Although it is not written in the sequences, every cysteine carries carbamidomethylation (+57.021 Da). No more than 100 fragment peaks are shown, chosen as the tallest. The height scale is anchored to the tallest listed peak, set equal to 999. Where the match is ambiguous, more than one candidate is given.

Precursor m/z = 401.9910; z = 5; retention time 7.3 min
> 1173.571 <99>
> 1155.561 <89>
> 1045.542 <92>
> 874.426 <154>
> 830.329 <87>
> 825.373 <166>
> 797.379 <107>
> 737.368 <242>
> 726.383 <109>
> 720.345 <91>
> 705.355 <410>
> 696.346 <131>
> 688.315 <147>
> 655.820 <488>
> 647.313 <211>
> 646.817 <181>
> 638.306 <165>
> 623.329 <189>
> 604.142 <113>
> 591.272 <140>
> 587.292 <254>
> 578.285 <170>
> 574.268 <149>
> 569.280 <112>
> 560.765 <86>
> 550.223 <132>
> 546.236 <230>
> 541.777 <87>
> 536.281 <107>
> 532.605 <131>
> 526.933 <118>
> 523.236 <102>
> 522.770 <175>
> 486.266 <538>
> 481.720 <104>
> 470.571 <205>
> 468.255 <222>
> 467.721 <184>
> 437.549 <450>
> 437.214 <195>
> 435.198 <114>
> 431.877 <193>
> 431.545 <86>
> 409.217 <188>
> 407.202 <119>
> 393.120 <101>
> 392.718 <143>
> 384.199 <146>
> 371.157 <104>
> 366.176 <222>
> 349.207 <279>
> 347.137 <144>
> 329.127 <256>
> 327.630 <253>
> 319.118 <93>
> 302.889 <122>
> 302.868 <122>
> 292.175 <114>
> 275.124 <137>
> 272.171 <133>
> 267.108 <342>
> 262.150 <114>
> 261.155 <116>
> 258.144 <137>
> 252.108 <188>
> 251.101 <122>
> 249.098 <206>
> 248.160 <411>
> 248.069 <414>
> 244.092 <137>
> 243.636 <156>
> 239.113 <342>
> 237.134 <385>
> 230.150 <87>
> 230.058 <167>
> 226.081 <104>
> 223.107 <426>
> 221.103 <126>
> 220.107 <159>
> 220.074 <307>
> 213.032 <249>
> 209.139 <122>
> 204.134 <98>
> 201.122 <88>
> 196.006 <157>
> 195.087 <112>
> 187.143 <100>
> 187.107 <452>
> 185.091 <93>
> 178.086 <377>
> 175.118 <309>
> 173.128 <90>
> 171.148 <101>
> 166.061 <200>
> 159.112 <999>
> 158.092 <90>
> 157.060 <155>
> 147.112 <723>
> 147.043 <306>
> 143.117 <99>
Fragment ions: {"147.112": "y1", "248.160": "y2", "349.207": "y3", "486.266": "y4", "243.636": "y4 2+", "623.329": "y5", "737.368": "y6", "874.426": "y7", "522.770": "y9 2+", "1173.571": "y10", "587.292": "y10 2+", "655.820": "y11 2+", "437.549": "y11 3+", "705.355": "y12 2+", "470.571": "y12 3+", "532.605": "y14 3+", "251.101": "b2", "230.150": "y2-H2O", "468.255": "y4-H2O", "720.345": "y6-NH3", "1155.561": "y10-H2O", "578.285": "y10-H2O 2+", "646.817": "y11-H2O 2+", "647.313": "y11-NH3 2+", "696.346": "y12-H2O 2+", "393.120": "b3-H2O", "223.107": "a2", "329.127": "int(CSV-H2O)", "347.137": "int(CSV)", "366.176": "int(VHE)", "437.214": "int(HEGL)"}
Peptide: YSCSVVHEGLHNHHTTK
Chance of being right: 0.99
Calculated monoisotopic mass: 2004.9224 Da; Explained intensity: 39%; Peptide ends: one end was not made by the enzyme; Order not fixed by the main ion series: Y1-S2, S4-V5, G9-L10

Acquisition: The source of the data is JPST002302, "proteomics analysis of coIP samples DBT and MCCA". Organism of origin: Mus musculus. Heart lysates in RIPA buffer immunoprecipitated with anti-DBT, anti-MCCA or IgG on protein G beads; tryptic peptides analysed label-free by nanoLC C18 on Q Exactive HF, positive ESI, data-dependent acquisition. Proteolytic enzyme: trypsin. Tandem mass spectra were obtained by HCD.